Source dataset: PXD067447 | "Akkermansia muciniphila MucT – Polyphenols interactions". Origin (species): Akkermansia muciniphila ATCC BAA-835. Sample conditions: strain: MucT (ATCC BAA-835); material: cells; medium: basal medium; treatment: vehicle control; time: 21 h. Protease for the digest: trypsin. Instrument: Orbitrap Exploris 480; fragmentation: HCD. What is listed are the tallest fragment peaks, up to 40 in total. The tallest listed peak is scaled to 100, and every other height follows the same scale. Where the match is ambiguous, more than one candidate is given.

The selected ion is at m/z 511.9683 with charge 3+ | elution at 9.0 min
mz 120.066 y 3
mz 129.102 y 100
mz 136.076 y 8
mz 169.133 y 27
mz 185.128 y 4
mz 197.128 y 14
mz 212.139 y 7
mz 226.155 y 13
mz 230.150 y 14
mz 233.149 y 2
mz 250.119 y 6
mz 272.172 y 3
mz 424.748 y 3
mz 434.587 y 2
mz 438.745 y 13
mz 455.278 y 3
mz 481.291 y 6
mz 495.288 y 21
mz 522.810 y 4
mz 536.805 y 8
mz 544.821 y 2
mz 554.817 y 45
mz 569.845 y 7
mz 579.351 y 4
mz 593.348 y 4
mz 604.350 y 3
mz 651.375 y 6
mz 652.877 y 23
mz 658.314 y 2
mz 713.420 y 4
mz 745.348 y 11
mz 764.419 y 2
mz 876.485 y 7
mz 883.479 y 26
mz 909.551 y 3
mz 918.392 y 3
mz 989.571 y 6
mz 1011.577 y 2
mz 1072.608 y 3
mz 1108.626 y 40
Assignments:
120.066  y1 +T
233.149  y2 +I
883.479  y7
1011.577  y8 +K
1108.626  y9 +P
554.817  y9(2+)
604.350  y10(2+) +V
652.877  y11(2+) +P
230.150  b2 +TK
569.845  b10(2+)
651.375  b11(2+) +Y
212.139  b2-H2O
169.133  internal PV-CO
197.128  internal PV
226.155  internal KP
713.420  internal PKPRPH
764.419  internal PRPHYI
136.076  Imm-Y
Proposed sequence: TKPVPKPRPHYIT
Probability: 0.98
Modified residues: none
Error: +0.2 ppm
Matched intensity: 53%
Bond coverage: 8 of 12
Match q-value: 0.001
Specificity: one end was not made by the enzyme